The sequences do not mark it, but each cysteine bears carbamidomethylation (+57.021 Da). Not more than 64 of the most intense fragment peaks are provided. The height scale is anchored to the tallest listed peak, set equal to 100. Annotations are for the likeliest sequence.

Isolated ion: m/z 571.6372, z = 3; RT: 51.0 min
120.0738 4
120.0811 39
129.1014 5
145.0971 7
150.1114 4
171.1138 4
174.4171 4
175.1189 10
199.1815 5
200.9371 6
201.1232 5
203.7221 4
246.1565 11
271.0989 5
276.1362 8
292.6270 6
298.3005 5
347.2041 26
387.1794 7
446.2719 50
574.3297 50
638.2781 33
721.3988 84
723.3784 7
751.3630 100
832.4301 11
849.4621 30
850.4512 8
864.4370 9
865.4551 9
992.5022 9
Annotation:
175.1189	y1
246.1565	y2
347.2041	y3
446.2719	y4
574.3297	y5
721.3988	y6
849.4621	y7
638.2781	b5
751.3630	b6
864.4370	b7
992.5022	b8
832.4301	y7-17
201.1232	int. VT
276.1362	int. QF
120.0811	immonium F
Best hit: HEELELLQFQVTAR - almost certain
PTMs: none | Formula: C76H121N21O24 | Precursor error: +0.3 ppm | Bonds covered: 9 of 13 | Protein's organism: Homo sapiens | Observed mass: 1711.890 Da

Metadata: The sample originates from Homo sapiens. Fragmented using HCD.